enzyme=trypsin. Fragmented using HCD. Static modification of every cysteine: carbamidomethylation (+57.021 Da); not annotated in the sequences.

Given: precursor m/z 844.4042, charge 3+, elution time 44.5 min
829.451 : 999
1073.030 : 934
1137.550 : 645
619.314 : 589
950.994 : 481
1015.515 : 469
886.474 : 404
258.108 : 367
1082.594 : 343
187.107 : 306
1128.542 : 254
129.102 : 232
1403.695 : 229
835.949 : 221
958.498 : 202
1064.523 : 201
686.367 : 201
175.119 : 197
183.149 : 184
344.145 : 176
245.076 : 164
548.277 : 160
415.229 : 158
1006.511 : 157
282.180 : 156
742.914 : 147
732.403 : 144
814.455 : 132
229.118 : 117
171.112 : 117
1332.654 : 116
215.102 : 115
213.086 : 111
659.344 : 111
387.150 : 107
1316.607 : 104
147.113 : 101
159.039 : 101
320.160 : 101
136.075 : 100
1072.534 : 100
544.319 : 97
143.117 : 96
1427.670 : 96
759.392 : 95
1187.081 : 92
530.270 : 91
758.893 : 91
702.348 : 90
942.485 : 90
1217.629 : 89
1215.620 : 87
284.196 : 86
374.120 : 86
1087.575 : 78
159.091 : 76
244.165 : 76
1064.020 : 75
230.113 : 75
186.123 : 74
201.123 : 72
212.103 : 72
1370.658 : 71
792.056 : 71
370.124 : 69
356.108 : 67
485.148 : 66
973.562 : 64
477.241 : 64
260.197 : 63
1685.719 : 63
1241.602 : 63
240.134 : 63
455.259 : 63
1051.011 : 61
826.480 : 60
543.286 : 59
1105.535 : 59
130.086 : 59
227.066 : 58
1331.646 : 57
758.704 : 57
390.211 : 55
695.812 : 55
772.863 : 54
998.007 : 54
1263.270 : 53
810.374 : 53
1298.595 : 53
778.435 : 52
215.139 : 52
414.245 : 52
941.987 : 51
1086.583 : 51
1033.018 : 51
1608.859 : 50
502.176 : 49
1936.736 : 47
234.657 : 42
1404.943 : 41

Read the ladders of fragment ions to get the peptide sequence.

Neutral precursor mass: 2530.191 Da, from m/z 844.4042 at charge 3+.

y series, C-terminal end first, starting from the mass of water plus a proton (19.018):
y1 175.119: +156.101 = R
y3 390.211: +215.092 = a gap that fits N + T, or Q + S (order open)
y4 477.241: +87.030 = S
y5 548.277: +71.036 = A
y6 619.314: +71.037 = A
y7 732.403: +113.089 = L/I
y8 829.451: +97.048 = P
y9 958.498: +129.047 = E
y10 1086.583: +128.085 = K
y11 1215.620: +129.037 = E
Whole peptide (MH+) minus the last y ion: 1315.58 = a gap, not read here

b-ion ladder, read starting at the N-terminus, from a single proton (1.007):
b1 159.039: +158.032 = D with the terminal +43.01
b2 258.108: +99.069 = V
b3 387.150: +129.042 = E
b4 502.176: +115.026 = D

Given the precursor mass, the b ion at 502.176 and the y ion at 1215.620 break bonds that are 814.41 apart: a gap, not read here

What the steps support is [+43.0058]-DVED{814.41}EKEPLAAS{215.092}R; they leave the rest open. Read L as L or I.

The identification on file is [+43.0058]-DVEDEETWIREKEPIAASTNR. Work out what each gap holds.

EETWIR weighs 814.397, for the gap of 814.41.
TN weighs 215.091, for the gap of 215.092.
Whole peptide: calculated 2530.194 Da, measured 2530.191.

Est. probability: 99%
Fragment assignments: 175.119 is y1; 390.211 is y3; 477.241 is y4; 548.277 is y5; 619.314 is y6; 732.403 is y7; 829.451 is y8; 415.229 is y8++; 958.498 is y9; 1086.583 is y10; 1215.620 is y11; 686.367 is y12++; 742.914 is y13++; 835.949 is y14++; 886.474 is y15++; 950.994 is y16++; 1015.515 is y17++; 1073.030 is y18++; 1137.550 is y19++; 758.704 is y19+++; 1187.081 is y20++; 159.039 is b1; 258.108 is b2; 387.150 is b3; 502.176 is b4; 530.270 is y5-H2O; 941.987 is y16-H2O++; 942.485 is y16-NH3++; 1006.511 is y17-H2O++; 1064.020 is y18-H2O++; 1064.523 is y18-NH3++; 1128.542 is y19-H2O++; 1685.719 is b13-NH3; 230.113 is a2; 201.123 is internal VE-CO; 227.066 is internal ED-H2O; 229.118 is internal VE; 245.076 is internal ED; 282.180 is internal PIA; 344.145 is internal VED; 356.108 is internal EDE-H2O; 374.120 is internal EDE; 414.245 is internal REK; 543.286 is internal REKE; 159.091 is W immonium